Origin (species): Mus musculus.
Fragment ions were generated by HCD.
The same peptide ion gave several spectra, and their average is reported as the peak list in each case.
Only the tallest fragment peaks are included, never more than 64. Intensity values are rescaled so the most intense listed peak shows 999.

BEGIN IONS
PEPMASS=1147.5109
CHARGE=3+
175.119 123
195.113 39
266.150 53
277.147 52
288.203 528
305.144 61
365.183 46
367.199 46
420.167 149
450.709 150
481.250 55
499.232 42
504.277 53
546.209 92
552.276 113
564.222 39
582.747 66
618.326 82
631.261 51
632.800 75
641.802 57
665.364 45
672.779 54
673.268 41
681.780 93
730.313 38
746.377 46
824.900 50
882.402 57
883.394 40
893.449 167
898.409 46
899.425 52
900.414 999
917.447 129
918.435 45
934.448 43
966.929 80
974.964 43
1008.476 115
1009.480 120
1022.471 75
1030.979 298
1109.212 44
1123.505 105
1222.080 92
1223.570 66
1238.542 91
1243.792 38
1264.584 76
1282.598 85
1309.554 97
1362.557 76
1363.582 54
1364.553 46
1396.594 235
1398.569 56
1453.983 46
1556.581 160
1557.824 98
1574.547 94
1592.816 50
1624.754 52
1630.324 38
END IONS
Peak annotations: 175.12 is y1 | 288.20 is y2 | 504.28 is y4 | 618.33 is y5 | 746.38 is y6 | 893.45 is y7 | 1008.48 is y8 | 1123.51 is y9 | 1238.54 is y10 | 1309.55 is y11 | 1396.59 is y12 | 898.41 is y16++ | 1030.98 is y19++ | 1222.08 is y23++ | 305.14 is b1 | 420.17 is b2 | 564.22 is b4 | 365.18 is y6-NH3++ | 1022.47 is y19-NH3++ | 546.21 is b4-H2O | 900.41 is b7-H3PO4 | 450.71 is b7-H3PO4++ | 499.23 is b8-H3PO4++ | 631.26 is b10-H2O++ | 1282.60 is b11-H3PO4 | 1362.56 is b11-H2O | 641.80 is b11-H3PO4++ | 681.78 is b11-H2O++ | 730.31 is b12-H2O++ | 824.90 is b15-H3PO4++ | 917.45 is b17-H3PO4++ | 277.15 is a1 | 195.11 is PP internal | 266.15 is PPA internal | 367.20 is TPPA internal | 552.28 is PPATAN internal | 1009.48 is y8 iso1 | 1363.58 is b11-H2O iso1
Candidate sequences:
1. [iTRAQ4plex]-C[Carbamidomethyl]DGSPRT[Phospho]PPSTPPATANLSADDDFQNTDLR, probability 75%
2. [iTRAQ4plex]-C[Carbamidomethyl]DGS[Phospho]PRTPPSTPPATANLSADDDFQNTDLR, probability 20%
The site of the modification is ambiguous.
Protein: Deoxynucleoside triphosphate triphosphohydrolase SAMHD1 (Samhd1, Q60710)